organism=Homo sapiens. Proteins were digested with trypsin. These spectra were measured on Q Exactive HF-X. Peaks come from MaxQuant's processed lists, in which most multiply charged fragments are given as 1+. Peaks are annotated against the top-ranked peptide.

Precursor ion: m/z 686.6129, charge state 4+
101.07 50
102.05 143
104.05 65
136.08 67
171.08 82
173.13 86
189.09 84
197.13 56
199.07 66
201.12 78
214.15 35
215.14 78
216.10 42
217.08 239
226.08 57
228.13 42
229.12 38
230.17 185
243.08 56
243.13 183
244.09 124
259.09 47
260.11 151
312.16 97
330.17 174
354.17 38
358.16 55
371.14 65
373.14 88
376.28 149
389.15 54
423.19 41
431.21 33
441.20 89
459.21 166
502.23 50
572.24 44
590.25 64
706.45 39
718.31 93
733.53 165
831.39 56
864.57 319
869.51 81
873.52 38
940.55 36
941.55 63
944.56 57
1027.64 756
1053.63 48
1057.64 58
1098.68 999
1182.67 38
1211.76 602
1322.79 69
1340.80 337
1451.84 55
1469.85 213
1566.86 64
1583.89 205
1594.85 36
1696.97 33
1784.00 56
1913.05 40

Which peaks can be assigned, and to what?
imm. Q: 101.07
imm. E: 102.05
imm. M: 104.05
imm. Y: 136.08
int. SL-CO: 173.13
a2: 189.09
b2-H2O: 199.07
int. SL: 201.12
int. LE-CO: 215.14
int. NE-CO: 216.10
b2: 217.08
int. NE-H2O: 226.08
int. LN: 228.13
int. DL: 229.12
cleaved tag: 230.17
int. LE: 243.13
int. NE: 244.09
int. EE: 259.09
int. MQ: 260.11
b3-H2O: 312.16
b3: 330.17
int. DLE: 358.16
int. EMQ-H2O: 371.14
int. NEE: 373.14
y1: 376.28
int. EMQ: 389.15
a4: 431.21
b4-H2O: 441.20
b4: 459.21
int. LEMQ: 502.23
b5-H2O: 572.24
b5: 590.25
b6: 718.31
y2: 733.53
b7: 831.39
y3: 864.57
y4: 1027.64
y5: 1098.68
y6: 1211.76
y7-H2O: 1322.79
y7: 1340.80
y8-H2O: 1451.84
y8: 1469.85
y9-NH3: 1566.86
y9: 1583.89
y10: 1696.97
y11: 1784.00
y12: 1913.05

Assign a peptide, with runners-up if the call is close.
* TDLEMQIESLNEELAYMK[+229.1629]K[+229.1629] (prob. 99%)

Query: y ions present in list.
y1, y2, y3, y4, y5, y6, y7, y8, y9, y10, y11 and y12.

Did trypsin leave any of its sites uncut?
No cut occurred after K18, so the count is 1.